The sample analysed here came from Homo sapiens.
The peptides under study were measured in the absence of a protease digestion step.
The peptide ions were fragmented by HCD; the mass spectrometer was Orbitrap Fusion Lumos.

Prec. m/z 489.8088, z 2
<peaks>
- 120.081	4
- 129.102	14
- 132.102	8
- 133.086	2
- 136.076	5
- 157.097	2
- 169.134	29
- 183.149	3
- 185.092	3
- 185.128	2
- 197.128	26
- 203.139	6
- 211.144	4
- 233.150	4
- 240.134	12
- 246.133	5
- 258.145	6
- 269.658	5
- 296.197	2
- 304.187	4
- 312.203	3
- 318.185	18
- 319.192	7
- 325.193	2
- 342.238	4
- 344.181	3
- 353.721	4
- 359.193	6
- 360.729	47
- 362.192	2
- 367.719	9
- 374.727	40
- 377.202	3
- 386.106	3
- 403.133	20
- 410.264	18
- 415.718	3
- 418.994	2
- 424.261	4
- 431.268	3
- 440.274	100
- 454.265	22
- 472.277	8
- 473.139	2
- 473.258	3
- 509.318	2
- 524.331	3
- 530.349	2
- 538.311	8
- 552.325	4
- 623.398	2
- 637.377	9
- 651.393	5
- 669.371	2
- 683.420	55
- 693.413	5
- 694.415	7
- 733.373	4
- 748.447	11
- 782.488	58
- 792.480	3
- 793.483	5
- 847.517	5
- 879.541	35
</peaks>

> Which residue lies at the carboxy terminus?
Leucine or isoleucine, L/I.

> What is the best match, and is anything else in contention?
VPVGRQPII
Assignment confidence: 99%

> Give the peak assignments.
129.102 [internal VG-28], 132.102 [y1], 157.097 [internal VG], 169.134 [a2], 183.149 [internal PI-28], 197.128 [b2], 211.144 [internal PI], 296.197 [b3], 319.192 [b6(2+)], 342.238 [y3], 367.719 [b7(2+)], 424.261 [b8(2+)], 440.274 [y8(2+)], 509.318 [b5], 538.311 [internal PVGRQ], 637.377 [b6], 683.420 [y6], 782.488 [y7], 847.517 [b8], 879.541 [y8]

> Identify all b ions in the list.
b2, b3, b5, b6, b7 and b8.